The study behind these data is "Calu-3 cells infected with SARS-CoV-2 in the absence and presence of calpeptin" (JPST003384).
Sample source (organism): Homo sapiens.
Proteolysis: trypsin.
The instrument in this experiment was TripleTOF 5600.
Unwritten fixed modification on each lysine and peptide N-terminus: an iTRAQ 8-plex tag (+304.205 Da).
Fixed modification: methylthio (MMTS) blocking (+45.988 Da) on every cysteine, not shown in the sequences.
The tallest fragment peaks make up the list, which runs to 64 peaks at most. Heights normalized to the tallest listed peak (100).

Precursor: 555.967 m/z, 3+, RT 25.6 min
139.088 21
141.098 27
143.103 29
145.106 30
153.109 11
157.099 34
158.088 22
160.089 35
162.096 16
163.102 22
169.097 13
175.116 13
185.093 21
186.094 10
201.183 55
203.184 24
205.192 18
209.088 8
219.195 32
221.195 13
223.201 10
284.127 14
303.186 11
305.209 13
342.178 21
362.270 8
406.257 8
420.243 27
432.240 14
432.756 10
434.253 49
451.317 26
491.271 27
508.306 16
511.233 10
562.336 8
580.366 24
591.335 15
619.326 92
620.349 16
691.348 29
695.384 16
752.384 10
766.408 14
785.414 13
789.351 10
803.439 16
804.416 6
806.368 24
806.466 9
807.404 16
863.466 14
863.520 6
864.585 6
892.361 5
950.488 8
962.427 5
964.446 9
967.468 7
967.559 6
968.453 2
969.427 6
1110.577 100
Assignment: EGQPSPADEK
Posterior probability: 0.99
Runners-up: nothing close
Monoisotopic mass: 1664.8831 Da | Matched intensity: 28% | Taxon: Homo sapiens | Observed mass: 1664.879 Da | Stretches of unproven order: none
Matched peaks:
intact tag: 305.209
a1: 406.257
y5^2: 432.240
b1: 434.253
y1: 451.317
b2: 491.271
y2-H2O: 562.336
y2: 580.366
a3: 591.335
b3: 619.326
y3: 695.384
y4: 766.408
b5-H2O: 785.414
y5: 863.466
y6: 950.488